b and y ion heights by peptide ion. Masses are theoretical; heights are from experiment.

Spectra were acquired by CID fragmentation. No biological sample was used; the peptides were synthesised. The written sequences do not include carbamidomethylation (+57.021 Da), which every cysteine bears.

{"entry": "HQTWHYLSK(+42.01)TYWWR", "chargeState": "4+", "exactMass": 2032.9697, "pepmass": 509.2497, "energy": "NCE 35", "mz": [175.119, 266.125, 274.142, 345.659, 355.674, 361.198, 406.198, 408.537, 427.191, 442.219, 483.733, 491.251, 494.582, 496.574, 527.249, 547.278, 553.252, 558.600, 612.301, 620.627, 632.978, 662.825, 690.311, 710.341, 744.357, 811.389, 837.397], "abundance": [2.00, 1.00, 9.00, 4.00, 12.00, 31.01, 4.00, 3.00, 7.00, 48.00, 5.00, 93.02, 2.00, 18.99, 8.00, 100.00, 4.00, 22.00, 13.00, 1.00, 1.00, 52.00, 1.00, 20.00, 7.00, 5.00, 2.00], "ann": ["y1", "b2", "y3^2", "b5^2", "y4^2", "y2", "y5^2", "b9^3", "b6^2", "b10^3", "b7^2", "y6^2", "y10^3", "b11^3", "b8^2", "y3", "b4", "b12^3", "b9^2", "b13^3", "y13^3", "b10^2", "b5", "y4", "b11^2", "y5", "b12^2"]}

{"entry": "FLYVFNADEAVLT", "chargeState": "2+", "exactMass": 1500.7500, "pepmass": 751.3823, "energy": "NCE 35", "mz": [233.150, 261.160, 424.223, 523.292, 532.298, 647.325, 670.360, 718.362, 784.403, 832.405, 855.440, 970.467, 979.473, 1078.542, 1099.510, 1170.547, 1241.605, 1269.615, 1382.699], "abundance": [12.31, 4.62, 12.31, 15.38, 1.54, 7.69, 18.46, 9.23, 4.62, 7.69, 7.69, 3.08, 10.77, 4.62, 4.62, 16.92, 3.08, 100.00, 1.54], "ann": ["y2", "b2", "b3", "b4", "y5", "y6", "b5", "y7", "b6", "y8", "b7", "b8", "y9", "y10", "b9", "b10", "y11", "b11", "b12"]}

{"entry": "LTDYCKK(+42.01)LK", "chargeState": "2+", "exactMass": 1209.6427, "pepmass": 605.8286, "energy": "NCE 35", "mz": [215.139, 260.197, 330.166, 359.718, 430.302, 441.249, 476.234, 493.229, 498.763, 532.776, 549.287, 558.397, 653.260, 718.428, 781.355, 881.491, 951.460, 996.518, 1064.544, 1097.566], "abundance": [6.00, 6.00, 9.00, 3.00, 18.99, 49.00, 4.00, 3.00, 87.01, 3.00, 100.00, 18.01, 4.00, 36.01, 4.00, 38.99, 16.00, 54.98, 32.01, 6.00], "ann": ["b2", "y2", "b3", "y5^2", "y3", "y6^2", "b7^2", "b4", "y7^2", "b8^2", "y8^2", "y4", "b5", "y5", "b6", "y6", "b7", "y7", "b8", "y8"]}

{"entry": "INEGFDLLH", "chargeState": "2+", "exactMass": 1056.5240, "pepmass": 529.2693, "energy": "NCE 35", "mz": [156.077, 228.134, 269.161, 351.184, 357.177, 382.245, 414.198, 415.706, 472.727, 497.272, 561.267, 644.340, 676.294, 701.362, 789.378, 830.404, 902.462, 944.447], "abundance": [3.00, 34.01, 6.00, 1.00, 25.00, 10.00, 5.00, 2.00, 16.00, 39.99, 6.00, 22.00, 4.00, 66.02, 2.00, 100.00, 4.00, 20.00], "ann": ["y1", "b2", "y2", "y6^2", "b3", "y3", "b4", "y7^2", "y8^2", "y4", "b5", "y5", "b6", "y6", "b7", "y7", "b8", "y8"]}

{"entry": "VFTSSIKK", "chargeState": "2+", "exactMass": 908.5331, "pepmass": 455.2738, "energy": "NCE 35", "mz": [147.113, 247.144, 275.208, 332.205, 348.192, 388.292, 405.740, 475.324, 562.356, 635.340, 663.404, 763.435, 810.472], "abundance": [2.00, 21.00, 1.00, 4.00, 5.00, 2.00, 20.00, 3.00, 13.00, 2.00, 100.00, 2.00, 10.00], "ann": ["y1", "b2", "y2", "y6^2", "b3", "y3", "y7^2", "y4", "y5", "b6", "y6", "b7", "y7"]}